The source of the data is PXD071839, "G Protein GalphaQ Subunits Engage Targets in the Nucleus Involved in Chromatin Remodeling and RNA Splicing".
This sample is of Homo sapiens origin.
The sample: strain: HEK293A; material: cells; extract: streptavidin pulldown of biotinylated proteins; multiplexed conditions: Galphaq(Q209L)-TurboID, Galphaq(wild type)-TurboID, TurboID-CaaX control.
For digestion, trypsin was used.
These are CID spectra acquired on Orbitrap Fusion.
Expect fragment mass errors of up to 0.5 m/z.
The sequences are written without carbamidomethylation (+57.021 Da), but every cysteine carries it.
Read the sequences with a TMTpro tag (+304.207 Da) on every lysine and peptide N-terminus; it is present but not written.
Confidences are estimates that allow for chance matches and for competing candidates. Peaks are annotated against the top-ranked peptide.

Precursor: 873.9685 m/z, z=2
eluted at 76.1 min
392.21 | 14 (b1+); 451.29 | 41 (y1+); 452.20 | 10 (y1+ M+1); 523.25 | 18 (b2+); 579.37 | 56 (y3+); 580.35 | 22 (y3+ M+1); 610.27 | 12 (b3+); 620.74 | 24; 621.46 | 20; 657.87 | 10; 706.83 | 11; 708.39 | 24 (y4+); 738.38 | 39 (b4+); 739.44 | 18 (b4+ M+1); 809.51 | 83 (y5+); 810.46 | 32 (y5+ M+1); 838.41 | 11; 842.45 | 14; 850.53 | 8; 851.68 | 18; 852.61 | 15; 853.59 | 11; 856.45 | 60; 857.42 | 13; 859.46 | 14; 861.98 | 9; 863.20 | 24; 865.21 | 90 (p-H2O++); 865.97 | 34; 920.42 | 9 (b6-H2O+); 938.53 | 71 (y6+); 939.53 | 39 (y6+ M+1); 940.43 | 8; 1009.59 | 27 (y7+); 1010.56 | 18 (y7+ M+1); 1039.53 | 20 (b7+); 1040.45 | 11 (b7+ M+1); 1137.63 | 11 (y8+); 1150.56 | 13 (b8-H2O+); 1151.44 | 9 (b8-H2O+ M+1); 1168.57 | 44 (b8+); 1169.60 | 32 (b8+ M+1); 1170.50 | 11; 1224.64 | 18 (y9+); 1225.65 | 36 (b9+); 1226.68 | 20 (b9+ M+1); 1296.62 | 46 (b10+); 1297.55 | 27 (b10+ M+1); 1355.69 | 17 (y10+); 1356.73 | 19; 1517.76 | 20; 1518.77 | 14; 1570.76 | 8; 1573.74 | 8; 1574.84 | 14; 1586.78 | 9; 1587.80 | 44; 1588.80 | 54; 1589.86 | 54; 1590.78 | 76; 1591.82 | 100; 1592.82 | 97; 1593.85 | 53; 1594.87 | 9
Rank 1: SMSQAETEGAK, secure
Modifications: only the fixed ones; Calculated mass: 1745.9115 Da; Mass error: +6.3 ppm; Share of listed intensity explained: 51%; Protein match: GRIP and coiled-coil domain-containing protein 2 (GCC2, Q8IWJ2); Protein's organism: Homo sapiens; Measured neutral mass: 1745.922 Da; Order not fixed by the main ion series: none